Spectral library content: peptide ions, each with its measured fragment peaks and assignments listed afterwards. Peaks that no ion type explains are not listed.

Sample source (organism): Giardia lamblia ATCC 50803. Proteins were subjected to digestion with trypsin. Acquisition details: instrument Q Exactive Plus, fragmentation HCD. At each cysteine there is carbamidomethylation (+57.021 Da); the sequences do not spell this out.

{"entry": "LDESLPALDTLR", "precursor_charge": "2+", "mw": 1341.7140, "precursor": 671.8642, "peakList": [[102.06, 2, "imm. E"], [169.10, 2, "internal-PA"], [175.12, 4, "y1"], [199.07, 3, "internal-ES-H2O"], [201.12, 9, "a2"], [217.08, 3, "internal-ES"], [229.12, 18, "b2"], [245.08, 6, "internal-DE"], [314.10, 10, "internal-DES-H2O"], [330.17, 2, "a3"], [332.11, 6, "internal-DES"], [340.15, 1, "b3-H2O"], [358.16, 5, "b3"], [389.25, 7, "y3"], [393.23, 6, "y7(2+)"], [417.20, 1, "a4"], [427.18, 14, "b4-H2O"], [445.19, 8, "b4"], [504.28, 3, "y4"], [530.28, 5, "a5"], [540.27, 2, "b5-H2O"], [558.28, 2, "b5"], [617.36, 3, "y5"], [688.40, 4, "y6"], [767.44, 1, "y7-H2O"], [768.43, 2, "y7-NH3"], [785.45, 100, "y7"], [898.53, 6, "y8"], [985.57, 9, "y9"], [1114.61, 4, "y10"], [1229.64, 2, "y11"]]}
ID confidence: near certain, 99%

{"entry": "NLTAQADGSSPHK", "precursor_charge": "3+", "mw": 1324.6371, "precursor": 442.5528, "peakList": [[101.07, 41, "imm. Q"], [110.07, 37, "imm. H"], [129.10, 49, "y1-H2O"], [130.09, 14, "y1-NH3"], [145.10, 29, "internal-TA-CO"], [147.11, 30, "y1"], [155.08, 10, "internal-TA-H2O"], [159.08, 14, "internal-AD-CO"], [173.09, 31, "internal-TA"], [185.09, 12, "internal-SP"], [187.07, 8, "internal-AD"], [197.13, 9, "internal-LT-H2O"], [200.10, 23, "internal-AQ"], [200.14, 100, "a2"], [215.14, 8, "internal-LT"], [228.13, 17, "b2"], [235.12, 9, "internal-PH"], [284.17, 9, "y2"], [301.15, 8, "internal-TAQ"], [306.66, 12, "y6(2+)"], [381.22, 20, "y3"], [382.21, 10, "b4-H2O"], [454.71, 21, "y9-H2O(2+)"], [455.21, 32, "y9-NH3(2+)"], [468.26, 8, "y4"], [499.24, 9, "y10(2+)"], [555.29, 13, "y5"], [612.31, 36, "y6"], [727.34, 26, "y7"], [780.37, 7, "y8-H2O"], [798.37, 40, "y8"], [909.42, 11, "y9-NH3"], [926.44, 8, "y9"]]}
ID confidence: near certain, 99%

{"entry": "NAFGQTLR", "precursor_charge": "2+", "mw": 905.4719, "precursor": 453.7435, "peakList": [[74.06, 2, "imm. T"], [84.05, 3, "imm. Q-NH3"], [86.10, 19, "imm. L/I"], [87.06, 17, "a1"], [101.07, 5, "imm. Q"], [120.08, 48, "imm. F"], [158.09, 100, "a2"], [169.06, 3, "b2-NH3"], [175.12, 18, "y1"], [186.09, 45, "b2"], [191.12, 7, "internal-AF-CO"], [205.10, 3, "internal-FG"], [219.11, 2, "internal-AF"], [288.20, 5, "y2"], [315.14, 4, "b3-H2O"], [316.13, 5, "b3-NH3"], [333.16, 11, "b3"], [361.20, 1, "y6(2+)"], [372.22, 1, "y3-NH3"], [389.25, 9, "y3"], [517.31, 8, "y4"], [557.30, 5, "y5-NH3"], [574.33, 70, "y5"], [704.38, 3, "y6-NH3"], [721.40, 62, "y6"], [792.43, 4, "y7"]]}
ID confidence: near certain, 99%

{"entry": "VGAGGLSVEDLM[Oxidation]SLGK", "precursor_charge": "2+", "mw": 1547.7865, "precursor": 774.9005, "peakList": [[129.10, 36, "a2"], [147.11, 20, "y1"], [157.10, 50, "b2"], [186.09, 12, "internal-GAG"], [204.13, 44, "y2"], [228.13, 23, "b3"], [243.11, 20, "internal-GAGG"], [285.16, 12, "b4"], [314.18, 24, "a5"], [342.18, 18, "b5"], [404.25, 30, "y4"], [427.27, 46, "a6"], [455.26, 19, "b6"], [524.28, 13, "b7-H2O"], [551.29, 16, "y5"], [646.37, 12, "y6-H2O"], [664.37, 15, "y6"], [765.90, 11, "p-H2O(2+)"], [779.40, 24, "y7"], [844.44, 21, "y8-CH4SO"], [908.44, 63, "y8"], [943.51, 18, "y9-CH4SO"], [1007.51, 41, "y9"], [1030.54, 50, "y10-CH4SO"], [1094.54, 100, "y10"], [1207.63, 14, "y11"], [1264.65, 14, "y12"], [1321.67, 17, "y13"]]}
ID confidence: near certain, 99%

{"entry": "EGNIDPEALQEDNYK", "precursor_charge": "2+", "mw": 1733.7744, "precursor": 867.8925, "peakList": [[129.10, 17, "y1-H2O"], [130.09, 6, "y1-NH3"], [136.08, 23, "imm. Y"], [147.11, 14, "y1"], [169.06, 11, "b2-H2O"], [200.14, 8, "internal-NI-CO"], [227.10, 9, "internal-PE"], [228.13, 11, "internal-NI"], [283.10, 45, "b3-H2O"], [298.14, 9, "internal-PEA"], [301.11, 60, "b3"], [386.20, 17, "a4"], [396.19, 13, "b4-H2O"], [414.20, 8, "b4"], [424.22, 8, "y3"], [511.21, 8, "b5-H2O"], [512.20, 6, "b5-NH3"], [529.22, 12, "b5"], [603.78, 18, "y10(2+)"], [668.29, 17, "y5"], [779.32, 9, "y6-NH3"], [796.35, 17, "y6"], [909.43, 18, "y7"], [980.47, 16, "y8"], [1189.55, 10, "y10-NH3"], [1206.56, 100, "y10"], [1321.59, 42, "y11"]]}
ID confidence: near certain, 99%